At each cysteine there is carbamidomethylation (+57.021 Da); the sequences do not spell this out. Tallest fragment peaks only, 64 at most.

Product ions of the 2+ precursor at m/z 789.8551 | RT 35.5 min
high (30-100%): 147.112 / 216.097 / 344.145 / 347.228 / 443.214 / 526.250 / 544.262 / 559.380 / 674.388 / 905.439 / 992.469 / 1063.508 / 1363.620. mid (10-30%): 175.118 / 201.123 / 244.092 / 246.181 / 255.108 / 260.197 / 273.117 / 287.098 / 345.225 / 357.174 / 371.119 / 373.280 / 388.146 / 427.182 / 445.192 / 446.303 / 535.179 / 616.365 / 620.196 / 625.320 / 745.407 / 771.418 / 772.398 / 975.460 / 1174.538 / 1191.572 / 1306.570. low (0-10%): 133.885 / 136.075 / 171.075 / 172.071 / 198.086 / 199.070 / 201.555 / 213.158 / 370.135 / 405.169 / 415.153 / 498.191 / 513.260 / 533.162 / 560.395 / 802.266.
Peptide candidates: {"TNGDQASCENELLK": "99%"}
PTMs: only the fixed ones | Calculated mass: 1577.6992 Da | Error: -2.2 ppm | Intensity explained: 49%
Fragment annotation: 147.112 (y_1+), 172.071 (int NG), 198.086 (b_2-H2O+), 199.070 (b_2-NH3+), 216.097 (b_2+), 244.092 (int DQ), 255.108 (b_3-H2O+), 260.197 (y_2+), 273.117 (b_3+), 287.098 (int NGD), 357.174 (int NEL), 370.135 (b_4-H2O+), 371.119 (b_4-NH3+), 373.280 (y_3+), 388.146 (b_4+), 498.191 (b_5-H2O+), 533.162 (int CENE), 616.365 (y_5+), 745.407 (y_6+), 905.439 (y_7+), 992.469 (y_8+), 1063.508 (y_9+), 1174.538 (y_10-NH3+), 1191.572 (y_10+), 1363.620 (y_12+)

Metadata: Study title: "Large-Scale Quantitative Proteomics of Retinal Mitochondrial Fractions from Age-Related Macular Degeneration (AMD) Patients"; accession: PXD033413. The sample material stems from Homo sapiens. Conditions of this sample: material: retinal pigment epithelium, organelle-enriched fraction; clinical group: no AMD (Minnesota Grading System stage 1). Cleavage enzyme: trypsin. What were the spectra measured on? Orbitrap Fusion Lumos.